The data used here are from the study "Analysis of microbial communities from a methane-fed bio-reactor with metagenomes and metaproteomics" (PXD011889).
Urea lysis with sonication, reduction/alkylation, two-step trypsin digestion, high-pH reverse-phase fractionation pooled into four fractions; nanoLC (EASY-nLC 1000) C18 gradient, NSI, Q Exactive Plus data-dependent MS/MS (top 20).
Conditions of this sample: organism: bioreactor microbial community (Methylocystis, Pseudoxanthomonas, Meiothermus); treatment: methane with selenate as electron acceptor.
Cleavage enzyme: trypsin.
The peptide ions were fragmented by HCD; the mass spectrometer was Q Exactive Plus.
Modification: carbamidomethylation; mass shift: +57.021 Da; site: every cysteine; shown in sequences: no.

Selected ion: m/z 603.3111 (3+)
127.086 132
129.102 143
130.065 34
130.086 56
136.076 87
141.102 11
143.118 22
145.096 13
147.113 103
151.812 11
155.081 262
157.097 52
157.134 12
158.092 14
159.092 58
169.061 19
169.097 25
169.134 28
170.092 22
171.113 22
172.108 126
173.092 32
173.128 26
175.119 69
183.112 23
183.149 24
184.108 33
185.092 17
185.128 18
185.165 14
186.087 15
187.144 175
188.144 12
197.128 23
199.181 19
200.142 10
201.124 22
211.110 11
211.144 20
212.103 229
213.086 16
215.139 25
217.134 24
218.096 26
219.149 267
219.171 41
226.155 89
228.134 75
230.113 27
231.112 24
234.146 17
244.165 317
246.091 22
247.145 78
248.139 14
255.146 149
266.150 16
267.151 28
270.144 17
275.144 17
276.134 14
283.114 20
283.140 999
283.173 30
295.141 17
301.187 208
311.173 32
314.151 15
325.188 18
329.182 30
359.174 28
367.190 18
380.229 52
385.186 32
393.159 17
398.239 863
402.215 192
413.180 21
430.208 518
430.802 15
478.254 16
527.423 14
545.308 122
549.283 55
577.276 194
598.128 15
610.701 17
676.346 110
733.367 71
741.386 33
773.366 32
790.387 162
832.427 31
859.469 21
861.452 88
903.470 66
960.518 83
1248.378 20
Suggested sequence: (+26)-AGQFFVGATLNMFPGPK
Match confidence: highly likely
PTMs: an acetaldehyde adduct on the N-terminus
Precursor error: -0.7 ppm
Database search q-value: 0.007
Neutral mass: 1806.911 Da
Order not shown by the fragments: A1-G2, A8-T9, N11-M12
Peaks accounted for: 127.086: a_2; 129.102: y_1-H2O; 130.086: y_1-NH3; 145.096: internal AT-CO; 147.113: y_1; 155.081: b_2; 157.097: internal VG; 158.092: internal GQ-CO; 173.092: internal AT; 186.087: internal GQ; 187.144: internal TL-CO; 197.128: internal TL-H2O; 212.103: internal GAT-H2O; 215.139: internal TL; 218.096: internal NM-CO; 219.149: internal FV-CO; 226.155: y_2-H2O; 228.134: internal LN; 230.113: internal GAT; 244.165: y_2; 246.091: internal NM; 247.145: internal FV; 248.139: internal QF-CO; 255.146: a_3; 267.151: internal FF-CO; 276.134: internal QF; 283.140: b_3; 295.141: internal FF; 301.187: y_3; 311.173: internal TLN-H2O; 329.182: internal TLN; 359.174: internal LNM; 380.229: y_4-H2O; 393.159: internal NMF; 398.239: y_4; 402.215: a_4; 413.180: b_4-NH3; 430.208: b_4; 545.308: y_5; 549.283: a_5; 577.276: b_5; 676.346: b_6; 733.367: b_7; 773.366: y_7-NH3; 790.387: y_7; 903.470: y_8